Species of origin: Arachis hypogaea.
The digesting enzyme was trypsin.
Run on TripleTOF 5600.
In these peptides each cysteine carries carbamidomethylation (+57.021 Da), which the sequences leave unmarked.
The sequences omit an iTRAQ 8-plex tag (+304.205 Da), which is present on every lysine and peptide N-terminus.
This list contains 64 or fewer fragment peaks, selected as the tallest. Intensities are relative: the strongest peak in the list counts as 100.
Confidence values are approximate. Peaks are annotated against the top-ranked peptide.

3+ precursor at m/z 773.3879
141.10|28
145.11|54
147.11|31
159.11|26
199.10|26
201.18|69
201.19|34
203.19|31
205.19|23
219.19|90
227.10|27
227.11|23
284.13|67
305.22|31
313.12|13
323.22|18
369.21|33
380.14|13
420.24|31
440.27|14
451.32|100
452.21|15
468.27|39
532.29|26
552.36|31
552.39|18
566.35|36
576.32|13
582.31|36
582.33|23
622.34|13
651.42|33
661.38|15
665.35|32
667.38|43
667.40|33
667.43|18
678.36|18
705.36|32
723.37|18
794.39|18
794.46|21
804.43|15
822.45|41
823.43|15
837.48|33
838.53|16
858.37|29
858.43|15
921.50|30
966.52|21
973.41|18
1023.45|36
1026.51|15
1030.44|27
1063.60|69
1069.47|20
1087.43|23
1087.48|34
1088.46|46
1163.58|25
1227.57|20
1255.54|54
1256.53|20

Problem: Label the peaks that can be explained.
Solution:
451.32  y1 +K
566.35  y2 +D
667.40  y3 +T
837.48  y5 +GI
966.52  y6 +E
1063.60  y7 +P
532.29  y7(2+)
468.27  b1 +Y
582.33  b2 +N
858.37  b4 +M[+15.9949]E
973.41  b5 +N[+0.9840]
1030.44  b6 +G
1087.48  b7 +G
1255.54  b9 +PA
665.35  b3-CH4SO
794.39  b4-CH4SO
1069.47  b7-H2O
440.27  a1
452.21  internal PAPEG

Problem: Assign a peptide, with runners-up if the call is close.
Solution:
* YNM[+15.9949]EN[+0.9840]GGPAPEGITDK (99%)

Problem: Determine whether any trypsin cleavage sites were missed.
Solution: No missed cleavages.

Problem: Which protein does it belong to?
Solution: phosphoglucomutase (alpha-D-glucose-1,6-bisphosphate-dependent) (Ahy_A05g022320, A0A444Z2W0), residues 138 to 153.